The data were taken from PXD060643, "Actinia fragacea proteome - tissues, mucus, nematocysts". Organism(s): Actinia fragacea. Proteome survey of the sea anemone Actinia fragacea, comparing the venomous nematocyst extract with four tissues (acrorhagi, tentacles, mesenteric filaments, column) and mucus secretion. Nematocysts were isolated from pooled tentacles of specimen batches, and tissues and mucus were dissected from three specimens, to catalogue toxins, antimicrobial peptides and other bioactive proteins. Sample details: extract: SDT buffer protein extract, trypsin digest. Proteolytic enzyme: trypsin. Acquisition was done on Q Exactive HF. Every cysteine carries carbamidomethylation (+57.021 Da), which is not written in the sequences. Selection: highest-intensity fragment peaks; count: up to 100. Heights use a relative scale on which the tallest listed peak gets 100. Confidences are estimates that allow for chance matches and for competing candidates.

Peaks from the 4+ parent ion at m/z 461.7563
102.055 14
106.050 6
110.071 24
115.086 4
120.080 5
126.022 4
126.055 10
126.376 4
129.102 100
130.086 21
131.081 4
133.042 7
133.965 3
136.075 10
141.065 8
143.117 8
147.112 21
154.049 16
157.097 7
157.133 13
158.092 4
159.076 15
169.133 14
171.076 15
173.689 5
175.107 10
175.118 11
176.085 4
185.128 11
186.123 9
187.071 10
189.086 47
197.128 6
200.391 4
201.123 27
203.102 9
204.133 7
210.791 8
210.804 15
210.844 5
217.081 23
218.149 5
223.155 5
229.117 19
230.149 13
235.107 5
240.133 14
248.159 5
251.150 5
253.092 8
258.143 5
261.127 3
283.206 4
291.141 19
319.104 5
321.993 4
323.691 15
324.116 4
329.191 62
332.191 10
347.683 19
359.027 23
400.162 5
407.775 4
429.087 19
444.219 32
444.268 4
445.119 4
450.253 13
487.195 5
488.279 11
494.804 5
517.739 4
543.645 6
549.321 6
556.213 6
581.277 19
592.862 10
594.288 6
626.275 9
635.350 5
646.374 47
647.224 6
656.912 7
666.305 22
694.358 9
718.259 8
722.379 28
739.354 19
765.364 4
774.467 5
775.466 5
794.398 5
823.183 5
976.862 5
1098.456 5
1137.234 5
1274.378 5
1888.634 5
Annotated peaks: y1 = 147.112, y2 = 248.159, y3 2+ = 175.107, y4 = 450.253, y5 = 549.321, y6 = 646.374, y6 2+ = 323.691, y7 = 774.467, y9 2+ = 494.804, y11 2+ = 592.862, y12 2+ = 656.912, b2 = 217.081, y1-H2O = 129.102, y1-NH3 = 130.086, y2-H2O = 230.149, a2 = 189.086, imm. E = 102.055
Potential peptides:
1. SEGEEKPVTLKPVTTTK (confident)
Mods: none; Chemical formula: C80H138N20O29; Precursor error: +1.2 ppm; Order taken from the database: S1-E2, G3-E5, P7-V8, T9-L10